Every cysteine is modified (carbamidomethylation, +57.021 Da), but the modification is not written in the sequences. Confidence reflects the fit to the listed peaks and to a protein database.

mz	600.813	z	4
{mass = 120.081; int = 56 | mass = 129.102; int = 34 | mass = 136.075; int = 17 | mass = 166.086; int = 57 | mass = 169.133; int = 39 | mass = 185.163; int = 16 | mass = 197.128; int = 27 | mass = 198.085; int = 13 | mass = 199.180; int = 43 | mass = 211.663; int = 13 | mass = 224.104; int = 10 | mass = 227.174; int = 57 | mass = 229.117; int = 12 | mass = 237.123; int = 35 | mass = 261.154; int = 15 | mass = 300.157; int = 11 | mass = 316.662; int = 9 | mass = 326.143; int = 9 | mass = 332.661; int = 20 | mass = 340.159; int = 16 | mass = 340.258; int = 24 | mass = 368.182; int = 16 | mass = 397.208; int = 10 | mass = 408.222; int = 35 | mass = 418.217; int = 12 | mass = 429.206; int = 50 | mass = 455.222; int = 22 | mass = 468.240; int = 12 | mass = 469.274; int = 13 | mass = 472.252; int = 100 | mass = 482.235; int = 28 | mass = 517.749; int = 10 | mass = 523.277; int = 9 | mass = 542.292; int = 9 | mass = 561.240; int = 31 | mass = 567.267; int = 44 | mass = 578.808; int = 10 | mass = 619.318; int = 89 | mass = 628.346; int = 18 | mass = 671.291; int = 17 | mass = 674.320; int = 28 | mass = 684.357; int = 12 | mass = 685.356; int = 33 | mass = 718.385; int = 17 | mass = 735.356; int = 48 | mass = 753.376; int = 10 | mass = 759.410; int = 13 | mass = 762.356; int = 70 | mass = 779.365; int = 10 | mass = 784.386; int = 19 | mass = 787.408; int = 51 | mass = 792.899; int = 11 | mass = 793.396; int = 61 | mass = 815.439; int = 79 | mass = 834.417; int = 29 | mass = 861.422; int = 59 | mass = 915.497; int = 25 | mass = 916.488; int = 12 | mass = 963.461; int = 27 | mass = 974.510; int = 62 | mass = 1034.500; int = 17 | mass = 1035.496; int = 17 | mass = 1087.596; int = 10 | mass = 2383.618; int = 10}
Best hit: RW[Dioxidation]ADIIKPGSVNTDPVFPNNK (85%)
Explained intensity: 42%
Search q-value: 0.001
Observed mass: 2399.223 Da
Residues whose order the peaks leave open: R1-D4, P8-S10, T13-D14, P18-N19, N20-K21
What each peak is: y2 261.154, y4 472.252, y5 619.318, y6 718.385, y7 815.439, y7++ 408.222, b4 561.240, b5 674.320, b6 787.408, b7 915.497, b10++ 578.808, b11++ 628.346, b12++ 685.356, b14++ 793.396, y1-H2O 129.102, y4-NH3 455.222, b14-H2O++ 784.386, a3 418.217, a6 759.410, internal-PNN 326.143, immonium F 120.081

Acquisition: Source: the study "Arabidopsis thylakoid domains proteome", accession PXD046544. Species: Arabidopsis thaliana. Experimental condition: strain: Col-0; genotype: wild type; material: thylakoid stroma lamellae fraction. The digest was prepared with trypsin. Instrument = Q Exactive; fragmentation = HCD.